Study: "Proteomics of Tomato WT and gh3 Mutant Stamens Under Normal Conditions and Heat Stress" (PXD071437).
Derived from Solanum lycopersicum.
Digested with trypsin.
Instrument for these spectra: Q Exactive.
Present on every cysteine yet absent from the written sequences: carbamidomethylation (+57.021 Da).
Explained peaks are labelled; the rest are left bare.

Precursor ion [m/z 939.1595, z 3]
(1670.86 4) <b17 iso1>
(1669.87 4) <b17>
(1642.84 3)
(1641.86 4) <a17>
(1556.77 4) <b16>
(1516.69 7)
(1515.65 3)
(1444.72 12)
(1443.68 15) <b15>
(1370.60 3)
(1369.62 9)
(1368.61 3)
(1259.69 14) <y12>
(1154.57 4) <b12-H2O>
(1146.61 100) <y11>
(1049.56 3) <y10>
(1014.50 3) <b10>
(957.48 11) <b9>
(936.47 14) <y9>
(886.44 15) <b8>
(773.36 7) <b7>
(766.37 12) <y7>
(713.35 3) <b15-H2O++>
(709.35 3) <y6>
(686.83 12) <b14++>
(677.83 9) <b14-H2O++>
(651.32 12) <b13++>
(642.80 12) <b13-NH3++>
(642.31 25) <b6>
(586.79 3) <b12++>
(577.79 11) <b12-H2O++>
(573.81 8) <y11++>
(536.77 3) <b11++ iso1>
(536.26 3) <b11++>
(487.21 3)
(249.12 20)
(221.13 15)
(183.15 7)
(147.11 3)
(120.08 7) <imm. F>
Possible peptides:
- RGEADLMLAGGTEAAIIPIGLGGFVACR, probability 0.50
- RGEADLMIAGGTEAAIIPIGLGGFVACR, probability 0.50
The I/L forms fit the peaks equally well.
Observed mass: 2814.457 Da